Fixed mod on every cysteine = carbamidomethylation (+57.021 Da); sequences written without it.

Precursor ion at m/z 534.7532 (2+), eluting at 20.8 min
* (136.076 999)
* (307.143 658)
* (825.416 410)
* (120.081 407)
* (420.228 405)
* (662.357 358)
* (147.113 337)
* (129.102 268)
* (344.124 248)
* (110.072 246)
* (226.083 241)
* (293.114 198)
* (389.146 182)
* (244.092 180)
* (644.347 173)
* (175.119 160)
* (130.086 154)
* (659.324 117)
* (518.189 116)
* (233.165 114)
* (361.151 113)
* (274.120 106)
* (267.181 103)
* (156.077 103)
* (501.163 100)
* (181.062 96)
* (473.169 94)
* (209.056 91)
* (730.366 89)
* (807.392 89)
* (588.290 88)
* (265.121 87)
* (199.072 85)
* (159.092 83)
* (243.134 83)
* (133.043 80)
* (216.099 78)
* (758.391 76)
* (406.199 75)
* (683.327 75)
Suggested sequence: ENYELLCK [very strong, 99%]
Mods: only the fixed ones; Formula: C46H73N11O16S; Error: -3.6 ppm; Residues whose order the peaks leave open: E1-N2, E4-L5
Interpreted peaks: y1-H2O = 129.10, y1-NH3 = 130.09, immonium C(cam) = 133.04, immonium Y = 136.08, y1 = 147.11, a2 = 216.10, b2-H2O = 226.08, int(EL) = 243.13, b2 = 244.09, int(YE-CO) = 265.12, int(LC) = 274.12, int(YE) = 293.11, y2 = 307.14, b3-H2O = 389.15, int(YEL) = 406.20, y3 = 420.23, b4-H2O = 518.19, y5-H2O = 644.35, y5 = 662.36, y6 = 825.42

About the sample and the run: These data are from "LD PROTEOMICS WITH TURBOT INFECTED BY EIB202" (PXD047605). Sample from Scophthalmus maximus. Recorded for this sample: material: liver lipid droplets; time: 48 hours post-injection; treatment: PBS injection (control). Proteolytic enzyme: trypsin. Spectra were recorded on Q Exactive HF using HCD fragmentation.